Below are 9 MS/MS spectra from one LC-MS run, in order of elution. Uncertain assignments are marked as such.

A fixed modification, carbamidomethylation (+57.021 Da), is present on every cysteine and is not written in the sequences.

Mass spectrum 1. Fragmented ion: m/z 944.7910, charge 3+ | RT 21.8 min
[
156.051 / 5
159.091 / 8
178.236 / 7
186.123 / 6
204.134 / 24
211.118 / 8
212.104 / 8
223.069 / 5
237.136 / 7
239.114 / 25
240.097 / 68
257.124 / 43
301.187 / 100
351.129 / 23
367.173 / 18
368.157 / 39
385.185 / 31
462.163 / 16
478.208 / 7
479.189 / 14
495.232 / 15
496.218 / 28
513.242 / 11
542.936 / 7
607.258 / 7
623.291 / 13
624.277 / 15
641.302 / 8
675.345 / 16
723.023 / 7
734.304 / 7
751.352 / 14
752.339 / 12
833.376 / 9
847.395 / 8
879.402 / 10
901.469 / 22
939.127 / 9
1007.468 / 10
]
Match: QQQQQQQQQQQQQQQHVTSWPGK
Conf.: probable, 90%
Mods: none | Chemical formula: C117H182N42O41 | Matched intensity: 75% | Taxon: Mus musculus
Fragment matches: {"y3": 301.187, "b2-17": 240.097, "b2": 257.124, "b3-17": 368.157, "b3": 385.185, "b4-17": 496.218, "b2-18": 239.114, "y2": 204.134, "b3-18": 367.173, "y6": 675.345, "b5-17": 624.277, "b4-18": 495.232, "b6-18": 751.352, "b5-18": 623.291, "b6-17": 752.339, "b4": 513.242, "b8-18": 1007.468, "b7-18": 879.402, "b5": 641.302, "immonium W": 159.091, "int(HV)": 237.136, "y2-18": 186.123}

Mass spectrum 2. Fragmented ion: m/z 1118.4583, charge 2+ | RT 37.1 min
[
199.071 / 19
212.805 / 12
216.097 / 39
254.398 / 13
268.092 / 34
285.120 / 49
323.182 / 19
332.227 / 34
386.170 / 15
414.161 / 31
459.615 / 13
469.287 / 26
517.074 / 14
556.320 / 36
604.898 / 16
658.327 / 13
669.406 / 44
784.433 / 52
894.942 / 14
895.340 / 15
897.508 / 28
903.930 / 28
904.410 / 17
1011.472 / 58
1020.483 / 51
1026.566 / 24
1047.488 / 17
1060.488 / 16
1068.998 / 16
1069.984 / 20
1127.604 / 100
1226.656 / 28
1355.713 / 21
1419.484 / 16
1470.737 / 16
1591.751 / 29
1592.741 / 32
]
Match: SQS[Phospho]ESS[Phospho]DEVTELDLSHGKK
Conf.: uncertain, 55%
Lower-ranked matches: SQS[Phospho]ES[Phospho]SDEVTELDLSHGKK, outside chance, 30%; SQSES[Phospho]S[Phospho]DEVTELDLSHGKK, outside chance, 15%
The site of the modification is ambiguous.
Taxon: Mus musculus
Fragment matches, assuming the first: {"y10": 1127.604, "y7": 784.433, "b3-98": 285.120, "y6": 669.406, "b2": 216.097, "y5": 556.320, "y3": 332.227, "b4-98": 414.161, "y8": 897.508, "y11": 1226.656, "y4": 469.287, "y9": 1026.566, "y12": 1355.713, "b2-17": 199.071, "int(HGK)": 323.182, "y13": 1470.737}

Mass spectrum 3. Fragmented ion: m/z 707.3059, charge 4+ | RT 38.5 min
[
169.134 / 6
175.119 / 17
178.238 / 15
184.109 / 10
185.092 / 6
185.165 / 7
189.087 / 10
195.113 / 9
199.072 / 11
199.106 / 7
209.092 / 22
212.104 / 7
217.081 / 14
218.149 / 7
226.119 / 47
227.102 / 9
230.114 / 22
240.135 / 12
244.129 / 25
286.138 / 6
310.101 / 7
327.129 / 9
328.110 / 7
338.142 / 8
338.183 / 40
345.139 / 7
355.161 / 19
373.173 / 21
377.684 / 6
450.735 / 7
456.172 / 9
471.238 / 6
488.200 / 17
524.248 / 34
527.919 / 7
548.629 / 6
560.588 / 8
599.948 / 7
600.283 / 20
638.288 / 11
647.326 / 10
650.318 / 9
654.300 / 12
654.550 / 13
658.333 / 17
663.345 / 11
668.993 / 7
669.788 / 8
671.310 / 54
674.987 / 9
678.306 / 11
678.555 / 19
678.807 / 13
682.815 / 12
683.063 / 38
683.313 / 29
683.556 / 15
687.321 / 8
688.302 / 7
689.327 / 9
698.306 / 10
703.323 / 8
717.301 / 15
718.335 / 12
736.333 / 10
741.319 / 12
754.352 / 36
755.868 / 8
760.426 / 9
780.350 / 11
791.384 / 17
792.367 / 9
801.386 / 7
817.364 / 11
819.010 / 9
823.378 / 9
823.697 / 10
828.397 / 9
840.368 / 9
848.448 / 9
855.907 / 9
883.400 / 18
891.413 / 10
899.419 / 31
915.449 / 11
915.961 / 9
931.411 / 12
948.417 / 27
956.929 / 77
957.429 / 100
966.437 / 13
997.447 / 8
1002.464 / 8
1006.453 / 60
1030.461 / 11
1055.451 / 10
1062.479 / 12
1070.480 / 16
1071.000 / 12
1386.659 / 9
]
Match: DKEDTQVDSEARPMKDET[Phospho]FGEYR
Conf.: secure, 99%
Mods: phosphorylation on T18 | Chemical formula: C114H177N32O48PS | Matched intensity: 62% | Taxon: Mus musculus
Fragment matches: {"y16-98^2 isotope": 957.429, "y16-98^2": 956.929, "y17-98^2": 1006.453, "y5": 671.310, "b2-18": 226.119, "y2": 338.183, "precursor-98^4 isotope": 683.063, "y6-98": 754.352, "y4": 524.248, "y15-98^2": 899.419, "precursor-98^4 2nd isotope": 683.313, "y15^2": 948.417, "b2": 244.129, "int(TQ)": 230.114, "b3": 373.173, "b3-18": 355.161, "y7-98": 883.400, "y1": 175.119, "y13-98^2": 791.384, "b4": 488.200, "y18-98^2": 1070.480, "b6": 717.301, "int(DT)": 217.081, "b12-18^2": 678.807, "precursor-98^4": 682.815, "y5-17": 654.300, "b8": 931.411, "y19^3": 780.350, "int(DT-18)": 199.072, "y17^2": 1055.451, "int(DT-28)": 189.087, "b13^2": 736.333, "y13^2": 840.368, "int(DTQ-18)": 327.129, "y14-98^2": 855.907, "b2-17": 227.102, "y12-98^2": 755.868, "y13^3": 560.588, "int(TQ-18)": 212.104, "int(DTQ)": 345.139, "y6-98^2": 377.684}

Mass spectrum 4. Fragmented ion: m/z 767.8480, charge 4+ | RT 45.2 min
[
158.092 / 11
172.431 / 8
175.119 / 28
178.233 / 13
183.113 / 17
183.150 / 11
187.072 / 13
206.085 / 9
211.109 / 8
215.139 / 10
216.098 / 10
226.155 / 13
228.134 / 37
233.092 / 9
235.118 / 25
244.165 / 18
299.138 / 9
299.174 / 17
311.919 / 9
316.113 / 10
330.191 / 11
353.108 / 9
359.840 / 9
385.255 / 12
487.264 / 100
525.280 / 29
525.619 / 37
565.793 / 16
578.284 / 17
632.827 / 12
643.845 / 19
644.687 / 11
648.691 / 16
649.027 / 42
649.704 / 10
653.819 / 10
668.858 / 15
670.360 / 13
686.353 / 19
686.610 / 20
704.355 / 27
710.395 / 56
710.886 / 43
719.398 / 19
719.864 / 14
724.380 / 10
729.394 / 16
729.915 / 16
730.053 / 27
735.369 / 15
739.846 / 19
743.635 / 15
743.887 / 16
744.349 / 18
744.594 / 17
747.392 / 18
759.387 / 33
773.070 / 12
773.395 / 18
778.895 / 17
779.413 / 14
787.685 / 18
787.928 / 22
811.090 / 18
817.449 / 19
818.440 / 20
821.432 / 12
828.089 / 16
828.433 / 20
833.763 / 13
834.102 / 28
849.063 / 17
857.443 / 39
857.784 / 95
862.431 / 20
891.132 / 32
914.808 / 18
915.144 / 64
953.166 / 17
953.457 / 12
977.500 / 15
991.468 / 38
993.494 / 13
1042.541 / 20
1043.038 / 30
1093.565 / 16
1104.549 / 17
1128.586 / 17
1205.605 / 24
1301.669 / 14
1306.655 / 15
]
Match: KSSSSVQLMES[Phospho]SESTNTTIEDEDTKVR
Conf.: outside chance, 35%
Lower-ranked matches: KSSSSVQLMESS[Phospho]ESTNTTIEDEDTKVR, outside chance, 25%; KSSSSVQLMESSES[Phospho]TNTTIEDEDTKVR, outside chance, 20%
The site of the modification is ambiguous.
Fragment matches, assuming the first: {"y8": 991.468, "y1": 175.119, "b7": 704.355, "y10": 1205.605, "y7": 862.431, "b7-18": 686.353, "b8": 817.449, "y6": 747.392, "y9": 1104.549, "y6-18": 729.394, "y11": 1306.655, "y3-17": 385.255, "y1-17": 158.092, "y11^2": 653.819}

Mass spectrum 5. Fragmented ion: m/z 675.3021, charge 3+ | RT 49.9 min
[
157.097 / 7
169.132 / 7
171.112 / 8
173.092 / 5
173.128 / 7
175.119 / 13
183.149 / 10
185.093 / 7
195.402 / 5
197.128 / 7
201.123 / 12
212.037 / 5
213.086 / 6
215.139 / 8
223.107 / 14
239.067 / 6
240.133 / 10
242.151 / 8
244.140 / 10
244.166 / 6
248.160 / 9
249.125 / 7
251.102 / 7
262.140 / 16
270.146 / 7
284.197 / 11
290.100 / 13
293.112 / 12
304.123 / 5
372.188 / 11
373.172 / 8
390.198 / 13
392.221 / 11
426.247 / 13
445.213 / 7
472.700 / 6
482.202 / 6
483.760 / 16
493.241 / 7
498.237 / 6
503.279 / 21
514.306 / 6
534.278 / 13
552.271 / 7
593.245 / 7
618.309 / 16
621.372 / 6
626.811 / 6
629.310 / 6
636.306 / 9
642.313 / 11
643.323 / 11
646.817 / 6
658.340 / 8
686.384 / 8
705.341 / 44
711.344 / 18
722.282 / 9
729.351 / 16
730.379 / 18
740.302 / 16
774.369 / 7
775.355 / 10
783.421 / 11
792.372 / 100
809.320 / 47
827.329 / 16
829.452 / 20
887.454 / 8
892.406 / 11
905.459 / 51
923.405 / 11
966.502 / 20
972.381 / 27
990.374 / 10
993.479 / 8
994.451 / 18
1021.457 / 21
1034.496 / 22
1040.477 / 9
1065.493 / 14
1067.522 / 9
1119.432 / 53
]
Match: SRS[Phospho]LSESYELSSDLQDK
Conf.: probable, 90%
Lower-ranked matches: S[Phospho]RSLSESYELSSDLQDK, outside chance, 5%
The site of the modification is ambiguous.
Mods: phosphorylation on S3 | Chemical formula: C80H131N22O37P | Matched intensity: 59% | Taxon: Mus musculus
Fragment matches, assuming the first: {"y7": 792.372, "b9": 1119.432, "y8": 905.459, "b7-18": 809.320, "y6": 705.341, "b8-18": 972.381, "y9": 1034.496, "b9-98": 1021.457, "y4": 503.279, "b6": 740.302, "y2": 262.140, "y5": 618.309, "b7": 827.329, "b7-98": 729.351, "int(SY-28)": 223.107, "b4-98": 426.247, "int(SSD)": 290.100, "y3": 390.198, "int(YE)": 293.112, "int(LS)": 201.123, "y3-18": 372.188, "b8-98": 892.406, "b6-98": 642.313, "y7-17": 775.355, "b2": 244.140, "b6-18": 722.282, "y3-17": 373.172, "int(LQ)": 242.151, "y8-18": 887.454, "y7-18": 774.369, "b5-18": 593.245, "int(SY)": 251.102, "int(LS-28)": 173.128}
Likely interfering peptide: LGITHVLNAAEGR (2+), giving b2 171.112, y1 175.119, b3 284.197, b6 621.372, y7 730.379, y8 829.452

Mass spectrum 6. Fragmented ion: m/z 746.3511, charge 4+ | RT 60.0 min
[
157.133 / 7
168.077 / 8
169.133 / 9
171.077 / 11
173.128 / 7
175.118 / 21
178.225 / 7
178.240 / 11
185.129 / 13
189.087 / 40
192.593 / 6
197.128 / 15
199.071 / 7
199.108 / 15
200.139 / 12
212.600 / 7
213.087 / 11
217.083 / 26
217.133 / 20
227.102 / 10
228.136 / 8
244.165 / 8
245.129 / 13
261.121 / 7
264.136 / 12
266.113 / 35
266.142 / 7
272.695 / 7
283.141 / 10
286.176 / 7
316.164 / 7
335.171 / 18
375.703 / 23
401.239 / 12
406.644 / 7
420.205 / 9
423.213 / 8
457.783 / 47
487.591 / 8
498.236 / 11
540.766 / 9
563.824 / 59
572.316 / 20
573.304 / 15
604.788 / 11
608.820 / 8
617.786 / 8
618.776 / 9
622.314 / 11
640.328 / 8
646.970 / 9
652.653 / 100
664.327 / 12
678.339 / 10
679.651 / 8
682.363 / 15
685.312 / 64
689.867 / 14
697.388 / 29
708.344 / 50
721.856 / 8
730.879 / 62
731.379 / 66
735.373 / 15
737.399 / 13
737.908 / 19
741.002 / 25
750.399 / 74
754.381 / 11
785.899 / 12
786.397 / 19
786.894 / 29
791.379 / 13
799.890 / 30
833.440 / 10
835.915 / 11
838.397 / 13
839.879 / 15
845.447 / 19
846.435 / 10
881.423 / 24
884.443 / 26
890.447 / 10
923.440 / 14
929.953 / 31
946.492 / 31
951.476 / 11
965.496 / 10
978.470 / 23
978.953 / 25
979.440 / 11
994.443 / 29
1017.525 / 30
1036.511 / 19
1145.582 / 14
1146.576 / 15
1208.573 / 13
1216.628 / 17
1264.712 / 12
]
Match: SEPVKEEGS[Phospho]ELEQPFAQATSSVGPDRK
Conf.: uncertain, 60%
Lower-ranked matches: S[Phospho]EPVKEEGSELEQPFAQATSSVGPDRK, outside chance, 30%
The site of the modification is ambiguous.
Fragment matches, assuming the first: {"y14^2 isotope": 731.379, "y14^2": 730.879, "a2": 189.087, "y9": 946.492, "y10": 1017.525, "y15-17^2 isotope": 786.894, "b2": 217.083, "y5": 572.316, "y15-17^2": 786.397, "y8": 845.447, "y12": 1216.628, "y11 isotope": 1146.576, "y11^2": 573.304, "y13^2": 682.363, "y11": 1145.582, "b8-18": 838.397, "y15-18^2": 785.899, "int(PVKEEG)": 640.328, "y12^2": 608.820, "precursor-98^4": 721.856, "y14^3": 487.591, "y9^3": 316.164, "b2-18": 199.071}

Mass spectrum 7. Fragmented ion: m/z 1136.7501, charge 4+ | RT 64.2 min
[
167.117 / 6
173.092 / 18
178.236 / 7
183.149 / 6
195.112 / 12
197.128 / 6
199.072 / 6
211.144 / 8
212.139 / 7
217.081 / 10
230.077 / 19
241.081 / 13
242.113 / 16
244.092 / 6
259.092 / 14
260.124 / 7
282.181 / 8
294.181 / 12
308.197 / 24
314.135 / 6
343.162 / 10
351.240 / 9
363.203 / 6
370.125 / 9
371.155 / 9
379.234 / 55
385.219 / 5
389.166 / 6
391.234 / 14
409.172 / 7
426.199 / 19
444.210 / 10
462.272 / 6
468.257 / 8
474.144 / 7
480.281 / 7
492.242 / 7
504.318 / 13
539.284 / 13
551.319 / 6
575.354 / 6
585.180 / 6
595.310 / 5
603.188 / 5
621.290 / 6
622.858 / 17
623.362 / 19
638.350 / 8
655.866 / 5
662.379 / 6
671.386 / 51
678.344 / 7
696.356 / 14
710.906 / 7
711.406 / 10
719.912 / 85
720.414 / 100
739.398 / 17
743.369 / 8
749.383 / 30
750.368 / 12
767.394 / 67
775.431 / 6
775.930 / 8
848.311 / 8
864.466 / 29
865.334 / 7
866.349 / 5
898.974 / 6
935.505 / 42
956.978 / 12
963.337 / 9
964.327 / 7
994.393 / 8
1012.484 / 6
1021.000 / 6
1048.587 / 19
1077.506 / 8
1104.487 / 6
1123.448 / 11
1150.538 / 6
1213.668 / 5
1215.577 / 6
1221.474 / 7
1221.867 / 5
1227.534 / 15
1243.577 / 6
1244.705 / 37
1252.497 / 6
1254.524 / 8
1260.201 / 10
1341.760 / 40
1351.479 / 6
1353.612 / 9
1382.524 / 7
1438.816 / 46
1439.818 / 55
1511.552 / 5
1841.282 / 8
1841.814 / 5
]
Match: TASEPPLAPPVS[Phospho]EEEDEEEEEEEDDNEPPPVIAPRPEHTK
Conf.: probable, 90%
Mods: phosphorylation on S12 | Chemical formula: C189H288N47O81P | Matched intensity: 74% | Taxon: Mus musculus
Fragment matches: {"y13^2 isotope": 720.414, "y13^2": 719.912, "b8": 767.394, "int(PPLA)": 379.234, "y13 isotope": 1439.818, "y12^2": 671.386, "y13": 1438.816, "y8": 935.505, "y12": 1341.760, "y11": 1244.705, "b8-18": 749.383, "y7": 864.466, "int(PPL)": 308.197, "y11^2 isotope": 623.362, "int(DN)": 230.077, "y9": 1048.587, "b2": 173.092, "a8": 739.398, "y11^2": 622.858, "b3-18": 242.113, "int(EE)": 259.092, "int(PPPV)": 391.234, "b7": 696.356, "int(EE-18)": 241.081, "int(PPPVI)": 504.318, "int(PPV)": 294.181, "int(PP)": 195.112, "y13-17^2": 711.406, "int(SE)": 217.081, "b4-18": 371.155, "y8^2": 468.257, "int(PL)": 211.144, "int(PLA)": 282.181, "y14-18^2 isotope": 775.930, "b7-18": 678.344, "b3": 260.124, "int(EDDN)": 474.144, "y13^3": 480.281, "y13-18^2": 710.906, "y12-18^2": 662.379, "int(PLAPPV)": 575.354, "y14-18^2": 775.431, "int(SE-18)": 199.072, "y16^2": 898.974, "y18^2": 1021.000, "b4": 389.166, "int(NE)": 244.092, "y18-17^2": 1012.484, "int(SEP)": 314.135, "int(PL-28)": 183.149, "int(PV)": 197.128, "int(PP-28)": 167.117, "y3": 385.219}

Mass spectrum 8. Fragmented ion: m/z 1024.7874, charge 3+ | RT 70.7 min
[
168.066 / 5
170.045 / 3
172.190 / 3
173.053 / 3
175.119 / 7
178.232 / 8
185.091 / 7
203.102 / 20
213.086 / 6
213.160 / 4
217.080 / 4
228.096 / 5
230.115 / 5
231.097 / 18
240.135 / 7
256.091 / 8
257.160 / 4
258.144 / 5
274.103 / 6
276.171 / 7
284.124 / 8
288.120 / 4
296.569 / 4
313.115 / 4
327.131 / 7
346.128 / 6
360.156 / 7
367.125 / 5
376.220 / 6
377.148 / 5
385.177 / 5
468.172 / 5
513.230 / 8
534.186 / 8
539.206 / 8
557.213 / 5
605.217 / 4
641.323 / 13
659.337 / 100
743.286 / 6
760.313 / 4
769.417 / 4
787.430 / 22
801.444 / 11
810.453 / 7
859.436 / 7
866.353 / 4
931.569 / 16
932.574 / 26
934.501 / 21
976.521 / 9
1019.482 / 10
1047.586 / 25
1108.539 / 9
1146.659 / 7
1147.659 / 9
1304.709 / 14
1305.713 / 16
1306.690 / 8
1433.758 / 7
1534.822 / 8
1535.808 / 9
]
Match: TEDGTANAGS[Phospho]DYEFTEGTVIFKPGETQK
Conf.: favoured, 65%
Lower-ranked matches: TEDGTANAGSDY[Phospho]EFTEGTVIFKPGETQK, outside chance, 20%
The site of the modification is ambiguous.
Fragment matches, assuming the first: {"y6": 659.337, "y9": 1047.586, "y7": 787.430, "y8": 934.501, "a2": 203.102, "b2": 231.097, "y12 isotope": 1305.713, "y12": 1304.709, "y6-18": 641.323, "y10 isotope": 1147.659, "y14": 1534.822, "int(PGE)": 284.124, "int(PGETQ)": 513.230, "int(FK)": 276.171, "y10": 1146.659, "y13": 1433.758, "int(DGT)": 274.103, "b8-17": 743.286, "y3": 376.220, "b2-18": 213.086, "b3": 346.128, "b6-18": 557.213, "int(TQ)": 230.115, "y2-17": 258.144, "y7-18": 769.417, "int(VI)": 213.160, "b8": 760.313, "y2-18": 257.160, "int(TEG)": 288.120}

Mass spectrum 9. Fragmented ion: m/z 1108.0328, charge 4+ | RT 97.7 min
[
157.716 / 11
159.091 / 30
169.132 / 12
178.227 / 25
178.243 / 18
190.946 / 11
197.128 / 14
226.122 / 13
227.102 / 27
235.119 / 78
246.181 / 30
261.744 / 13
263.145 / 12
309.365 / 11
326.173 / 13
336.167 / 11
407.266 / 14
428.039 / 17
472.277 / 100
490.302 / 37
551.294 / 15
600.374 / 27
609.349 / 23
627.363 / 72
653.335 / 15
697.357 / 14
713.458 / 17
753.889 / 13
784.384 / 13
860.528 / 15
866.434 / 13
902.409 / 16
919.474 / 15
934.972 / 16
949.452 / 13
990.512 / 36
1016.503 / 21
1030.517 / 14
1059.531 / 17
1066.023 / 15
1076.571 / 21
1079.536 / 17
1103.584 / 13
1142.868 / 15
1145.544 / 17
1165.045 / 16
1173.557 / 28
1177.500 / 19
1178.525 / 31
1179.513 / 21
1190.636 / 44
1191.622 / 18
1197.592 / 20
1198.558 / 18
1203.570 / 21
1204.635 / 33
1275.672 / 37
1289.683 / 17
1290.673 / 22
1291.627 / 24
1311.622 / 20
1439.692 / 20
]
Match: HPPVLT[Phospho]PPDQEVIRNIDQSEFEGFS[Phospho]FVNSEFLKPEVK
Conf.: favoured, 75%
Lower-ranked matches: HPPVLT[Phospho]PPDQEVIRNIDQS[Phospho]EFEGFSFVNSEFLKPEVK, outside chance, 10%; HPPVLT[Phospho]PPDQEVIRNIDQSEFEGFSFVNS[Phospho]EFLKPEVK, outside chance, 5%
The site of the modification is ambiguous.
Taxon: Mus musculus
Fragment matches, assuming the first: {"y4": 472.277, "b2": 235.119, "b6-98": 627.363, "y10": 1190.636, "y2": 246.181, "b20^2": 1173.557, "y5": 600.374, "b22^2": 1311.622, "y6": 713.458, "b20-17^2": 1165.045, "b16-18^2": 934.972, "y7": 860.528, "int(PPVL)": 407.266, "int(PEV)": 326.173}

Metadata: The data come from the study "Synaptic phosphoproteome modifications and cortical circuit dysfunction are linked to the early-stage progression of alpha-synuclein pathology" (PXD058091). The sample is from Mus musculus. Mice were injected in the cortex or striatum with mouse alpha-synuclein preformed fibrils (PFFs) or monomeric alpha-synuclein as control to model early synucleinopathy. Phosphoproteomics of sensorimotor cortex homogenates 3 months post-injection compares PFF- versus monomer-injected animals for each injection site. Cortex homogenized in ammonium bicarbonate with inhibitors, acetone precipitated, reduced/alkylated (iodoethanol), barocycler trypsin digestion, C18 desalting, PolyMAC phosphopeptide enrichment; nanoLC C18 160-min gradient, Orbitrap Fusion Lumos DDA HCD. The sample: strain: C57; material: sensorimotor cortex homogenate; treatment: alpha-synuclein preformed fibrils; time: 3 months post-injection; extract: phosphopeptide enrichment (PolyMAC). Enzyme used for proteolysis: trypsin. Measured on Orbitrap Fusion Lumos (HCD).